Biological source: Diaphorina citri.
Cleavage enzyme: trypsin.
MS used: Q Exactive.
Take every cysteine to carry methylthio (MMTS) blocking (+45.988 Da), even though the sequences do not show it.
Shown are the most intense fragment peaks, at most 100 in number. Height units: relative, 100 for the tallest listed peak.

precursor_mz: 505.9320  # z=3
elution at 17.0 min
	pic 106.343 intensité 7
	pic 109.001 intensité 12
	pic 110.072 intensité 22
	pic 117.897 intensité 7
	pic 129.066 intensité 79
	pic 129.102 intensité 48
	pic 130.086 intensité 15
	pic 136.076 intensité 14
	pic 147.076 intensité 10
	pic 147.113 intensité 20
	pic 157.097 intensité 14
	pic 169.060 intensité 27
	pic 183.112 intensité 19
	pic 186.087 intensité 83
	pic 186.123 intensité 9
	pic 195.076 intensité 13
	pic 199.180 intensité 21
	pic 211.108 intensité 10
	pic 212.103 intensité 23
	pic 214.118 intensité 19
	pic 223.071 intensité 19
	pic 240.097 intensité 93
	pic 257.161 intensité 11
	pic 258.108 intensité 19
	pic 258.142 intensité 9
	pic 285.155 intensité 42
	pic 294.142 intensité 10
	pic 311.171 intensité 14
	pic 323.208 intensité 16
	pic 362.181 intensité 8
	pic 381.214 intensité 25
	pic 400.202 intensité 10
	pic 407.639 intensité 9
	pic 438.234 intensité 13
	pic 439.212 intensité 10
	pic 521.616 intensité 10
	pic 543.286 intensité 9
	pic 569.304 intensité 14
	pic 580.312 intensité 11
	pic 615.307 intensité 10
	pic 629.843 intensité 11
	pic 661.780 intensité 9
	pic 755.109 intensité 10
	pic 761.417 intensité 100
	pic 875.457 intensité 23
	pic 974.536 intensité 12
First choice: EQVGQVNPPKYEK
Confidence: 0.99
Other contenders: none
PTMs: none; Error: +0.8 ppm; Intensity explained: 51%; Backbone bonds with an ion: 7 of 12; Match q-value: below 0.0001; Protein: Myosin heavy chain, muscle-like isoform X2 (LOC103524328, A0A3Q0JLG5); Position in protein: 76-88; Species: Diaphorina citri; Neutral mass: 1514.774 Da
Identified fragments: y1-18 129.102 | y1-17 130.086 | Y immonium 136.076 | y1 147.113 | y3-18^2+ 211.108 | b2-18 240.097 | b2 258.108 | y2-18 258.142 | internal-QVG 285.155 | internal-VNP 311.171 | internal-PPK 323.208 | y6^2+ 381.214 | y7^2+ 438.234 | y3 439.212 | y9-17^2+ 543.286 | y10^2+ 580.312 | y11^2+ 629.843 | y6 761.417 | y7 875.457 | y8 974.536